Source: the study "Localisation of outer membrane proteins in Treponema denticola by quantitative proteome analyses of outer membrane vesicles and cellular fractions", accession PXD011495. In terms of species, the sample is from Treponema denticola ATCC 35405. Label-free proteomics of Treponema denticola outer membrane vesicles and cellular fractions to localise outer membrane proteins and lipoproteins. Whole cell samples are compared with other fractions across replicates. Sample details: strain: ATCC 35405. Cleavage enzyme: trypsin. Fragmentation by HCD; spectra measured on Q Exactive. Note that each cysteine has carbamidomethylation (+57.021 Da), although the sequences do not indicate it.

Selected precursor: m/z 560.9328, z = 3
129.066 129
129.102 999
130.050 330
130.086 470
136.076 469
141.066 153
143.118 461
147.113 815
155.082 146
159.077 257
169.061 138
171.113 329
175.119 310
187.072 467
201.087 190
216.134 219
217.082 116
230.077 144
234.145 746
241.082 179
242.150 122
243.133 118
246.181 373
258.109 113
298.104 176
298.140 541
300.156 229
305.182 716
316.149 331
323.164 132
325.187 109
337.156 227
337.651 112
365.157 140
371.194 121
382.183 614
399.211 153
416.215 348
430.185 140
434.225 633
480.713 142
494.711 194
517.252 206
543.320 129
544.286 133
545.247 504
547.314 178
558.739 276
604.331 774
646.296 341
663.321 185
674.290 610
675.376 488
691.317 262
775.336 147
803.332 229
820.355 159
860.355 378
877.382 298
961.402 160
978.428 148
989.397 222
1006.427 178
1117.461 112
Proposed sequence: QNRYEEGEAGIEASK [99%]
Elemental formula: C69H109N21O28
Precursor error: +0.9 ppm
Explained intensity: 75%
Bonds covered: 11 of 14
Protein: Glutamate mutase epsilon subunit (glmE, Q73KI2)
Location: 101-115
Neutral mass: 1679.777 Da
Ion assignments:
129.102: y1-H2O+
147.113: y1+
604.331: y6+
234.145: y2+
305.182: y3+
434.225: y4+
382.183: b3-NH3+
674.290: b5-NH3+
545.247: b4-NH3+
130.086: y1-NH3+
136.076: immonium Y
187.072: EG internal
143.118: GI-CO internal
860.355: b7-NH3+
416.215: y4-H2O+
171.113: GI internal
877.382: b7+
558.739: b10-H2O++
691.317: b5+
159.077: AS internal
300.156: GIE internal
803.332: b6-NH3+
337.156: b5-H2O++
989.397: b8-NH3+
216.134: y2-H2O+
494.711: b8-H2O++
201.087: EA internal
663.321: a5+
1006.427: b8+
547.314: y5+
820.355: b6+
399.211: b3+
141.066: AS-H2O internal
978.428: a8+
430.185: b7-H2O++
169.061: EG-H2O internal
129.066: AG internal
242.150: AGI internal
371.194: EAGI internal
243.133: IE internal
258.109: GEA internal
1117.461: b10-NH3+
337.651: b5-NH3++